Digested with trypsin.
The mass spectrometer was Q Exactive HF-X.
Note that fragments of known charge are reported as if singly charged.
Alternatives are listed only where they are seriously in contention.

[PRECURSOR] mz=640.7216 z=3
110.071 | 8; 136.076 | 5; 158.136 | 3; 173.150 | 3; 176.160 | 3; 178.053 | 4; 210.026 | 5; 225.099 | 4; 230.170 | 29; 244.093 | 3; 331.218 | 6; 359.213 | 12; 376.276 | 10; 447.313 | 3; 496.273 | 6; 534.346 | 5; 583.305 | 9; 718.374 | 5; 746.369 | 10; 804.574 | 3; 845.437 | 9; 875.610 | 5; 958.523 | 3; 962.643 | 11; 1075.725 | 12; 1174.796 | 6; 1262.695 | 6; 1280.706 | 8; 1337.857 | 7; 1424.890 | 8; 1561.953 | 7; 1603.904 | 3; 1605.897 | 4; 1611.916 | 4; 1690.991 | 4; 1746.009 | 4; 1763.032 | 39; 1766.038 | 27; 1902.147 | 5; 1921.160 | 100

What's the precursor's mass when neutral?
Take the m/z, subtract 1.00728, multiply what remains by 3, and you get 1919.143 Da.

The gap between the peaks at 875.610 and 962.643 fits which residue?
Peak-to-peak difference 87.033; matches serine (S), residue mass 87.032.

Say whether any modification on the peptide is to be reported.
Affirmative: a TMT 6/10/11-plex tag on the N-terminus, a TMT 6/10/11-plex tag on K10 and a TMT 6/10/11-plex tag on K11.

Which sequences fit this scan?
[+229.1629]-EHSYVLSAAK[+229.1629]K[+229.1629]
Est. probability: 0.99
Close rivals: nothing close

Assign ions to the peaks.
- 110.071: immonium H
- 136.076: immonium Y
- 230.170: cleaved tag
- 331.218: a1
- 359.213: b1
- 376.276: y1
- 496.273: b2
- 583.305: b3
- 718.374: a4
- 746.369: b4
- 804.574: y3
- 845.437: b5
- 875.610: y4
- 958.523: b6
- 962.643: y5
- 1075.725: y6
- 1174.796: y7
- 1337.857: y8
- 1424.890: y9
- 1561.953: y10